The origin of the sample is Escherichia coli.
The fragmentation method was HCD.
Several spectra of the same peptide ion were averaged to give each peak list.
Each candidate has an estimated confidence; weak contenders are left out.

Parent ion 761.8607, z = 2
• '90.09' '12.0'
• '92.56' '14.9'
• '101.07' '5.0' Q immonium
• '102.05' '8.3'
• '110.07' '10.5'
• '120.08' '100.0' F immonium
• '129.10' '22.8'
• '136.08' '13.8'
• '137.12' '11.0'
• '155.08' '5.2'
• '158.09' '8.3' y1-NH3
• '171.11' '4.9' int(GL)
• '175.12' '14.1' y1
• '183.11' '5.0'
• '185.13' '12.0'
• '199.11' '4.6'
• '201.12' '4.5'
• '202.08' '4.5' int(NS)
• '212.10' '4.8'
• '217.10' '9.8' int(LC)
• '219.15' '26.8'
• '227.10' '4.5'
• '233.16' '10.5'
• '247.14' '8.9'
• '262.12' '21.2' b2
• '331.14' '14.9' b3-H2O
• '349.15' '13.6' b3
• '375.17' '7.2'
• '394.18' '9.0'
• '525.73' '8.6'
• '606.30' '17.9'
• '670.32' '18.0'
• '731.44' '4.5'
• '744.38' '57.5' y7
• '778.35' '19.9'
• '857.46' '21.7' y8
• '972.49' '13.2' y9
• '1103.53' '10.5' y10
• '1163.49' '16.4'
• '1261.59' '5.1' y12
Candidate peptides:
* FNSAMDIPAQGLCR, probability 99%
PTMs: none; Elemental formula: C64H103N19O20S2; Monoisotopic mass: 1521.7068 Da; Share of listed intensity explained: 52%; Protein match: Uncharacterized protein YnjA (ynjA, P76222); Residues: 163-176; Species: Escherichia coli